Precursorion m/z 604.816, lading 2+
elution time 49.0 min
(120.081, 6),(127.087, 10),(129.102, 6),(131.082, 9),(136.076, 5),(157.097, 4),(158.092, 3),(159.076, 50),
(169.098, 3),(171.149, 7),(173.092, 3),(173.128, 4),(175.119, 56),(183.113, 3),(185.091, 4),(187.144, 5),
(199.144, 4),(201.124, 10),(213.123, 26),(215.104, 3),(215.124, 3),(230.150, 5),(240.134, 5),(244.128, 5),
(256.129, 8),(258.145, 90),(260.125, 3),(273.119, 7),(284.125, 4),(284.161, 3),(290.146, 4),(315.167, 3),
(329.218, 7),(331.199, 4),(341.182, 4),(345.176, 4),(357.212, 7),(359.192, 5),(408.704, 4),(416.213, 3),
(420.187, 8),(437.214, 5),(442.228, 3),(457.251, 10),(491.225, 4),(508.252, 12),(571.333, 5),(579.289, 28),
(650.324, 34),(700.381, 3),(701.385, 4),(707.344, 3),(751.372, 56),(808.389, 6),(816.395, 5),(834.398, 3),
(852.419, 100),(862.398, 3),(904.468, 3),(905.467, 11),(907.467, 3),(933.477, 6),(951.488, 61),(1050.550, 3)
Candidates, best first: {"TGVVTTAAAFDR": "near certain"}
Monoisotopic mass: 1207.6197 Da
Matched intensity: 80%
Bond coverage: 10 of 11
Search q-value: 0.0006
Protein: Cadherin (PTSG_06458, F2UFV3)
Species: Salpingoeca rosetta
Measured neutral mass: 1207.617 Da
Order not shown by the fragments: T1-G2
Assignments:
(120.081, 6) imm(F),(127.087, 10) n/a,(129.102, 6) int(GV-CO),(131.082, 9) a2,(136.076, 5) n/a,(157.097, 4) int(GV),(158.092, 3) y1-NH3,(159.076, 50) b2,
(169.098, 3) n/a,(171.149, 7) int(VV-CO),(173.092, 3) int(TA),(173.128, 4) int(VT-CO),(175.119, 56) y1,(183.113, 3) int(VT-H2O),(185.091, 4) n/a,(187.144, 5) n/a,
(199.144, 4) int(VV),(201.124, 10) int(VT),(213.123, 26) n/a,(215.104, 3) n/a,(215.124, 3) n/a,(230.150, 5) a3,(240.134, 5) b3-H2O,(244.128, 5) int(TAA),
(256.129, 8) n/a,(258.145, 90) b3,(260.125, 3) n/a,(273.119, 7) y2-NH3,(284.125, 4) n/a,(284.161, 3) n/a,(290.146, 4) y2,(315.167, 3) int(TAAA),
(329.218, 7) a4,(331.199, 4) n/a,(341.182, 4) n/a,(345.176, 4) int(TTAA),(357.212, 7) b4,(359.192, 5) n/a,(408.704, 4) n/a,(416.213, 3) n/a,
(420.187, 8) y3-NH3,(437.214, 5) y3,(442.228, 3) n/a,(457.251, 10) n/a,(491.225, 4) y4-NH3,(508.252, 12) y4,(571.333, 5) n/a,(579.289, 28) y5,
(650.324, 34) y6,(700.381, 3) n/a,(701.385, 4) b8,(707.344, 3) n/a,(751.372, 56) y7,(808.389, 6) n/a,(816.395, 5) n/a,(834.398, 3) n/a,
(852.419, 100) y8,(862.398, 3) n/a,(904.468, 3) n/a,(905.467, 11) n/a,(907.467, 3) n/a,(933.477, 6) y9-H2O,(951.488, 61) y9,(1050.550, 3) y10

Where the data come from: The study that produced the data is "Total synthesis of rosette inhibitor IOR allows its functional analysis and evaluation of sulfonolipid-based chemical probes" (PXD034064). Proteolysis: trypsin.